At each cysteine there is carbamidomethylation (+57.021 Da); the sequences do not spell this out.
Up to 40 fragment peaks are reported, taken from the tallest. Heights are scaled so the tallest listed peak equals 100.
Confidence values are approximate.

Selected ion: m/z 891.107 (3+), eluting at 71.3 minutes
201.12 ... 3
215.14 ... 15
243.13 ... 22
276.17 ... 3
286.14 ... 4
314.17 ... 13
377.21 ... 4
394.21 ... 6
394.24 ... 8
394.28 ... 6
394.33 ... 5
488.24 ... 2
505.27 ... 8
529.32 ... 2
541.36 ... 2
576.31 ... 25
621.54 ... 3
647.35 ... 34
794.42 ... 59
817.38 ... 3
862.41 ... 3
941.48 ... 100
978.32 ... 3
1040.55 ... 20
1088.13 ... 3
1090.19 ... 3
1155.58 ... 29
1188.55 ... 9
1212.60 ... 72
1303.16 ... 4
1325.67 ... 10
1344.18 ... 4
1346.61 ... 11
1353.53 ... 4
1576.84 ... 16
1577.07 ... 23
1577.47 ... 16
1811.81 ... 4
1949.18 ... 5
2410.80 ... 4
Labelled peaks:
941.48  y8
1212.60  y11
794.42  y7
647.35  y6
1155.58  y10
576.31  y5
243.13  b2
1040.55  y9
215.14  a2
314.17  b3
1346.61  b13
1325.67  y12
1188.55  b11
505.27  y4
394.21  internal VFF
377.21  y3
286.14  internal LGD
201.12  internal TV
276.17  y2
488.24  y4-NH3
Proposed sequence: LEAMDNGKTVESALGDVFFAAQTTR (confidence 0.99)
Molecular formula: C115H183N31O40S
Theoretical neutral mass: 2670.2959 Da
Explained intensity: 79%
Cleavages seen: 14 of 24
Observed mass: 2670.299 Da
Residues the ladder does not order: L1-E2, M4-E11, S12-A13, T24-R25

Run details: The sample under study is from Schistosoma mansoni. Sample details: material: esophageal fragment; time: adult, 45 days after mouse infection. Digest: trypsin.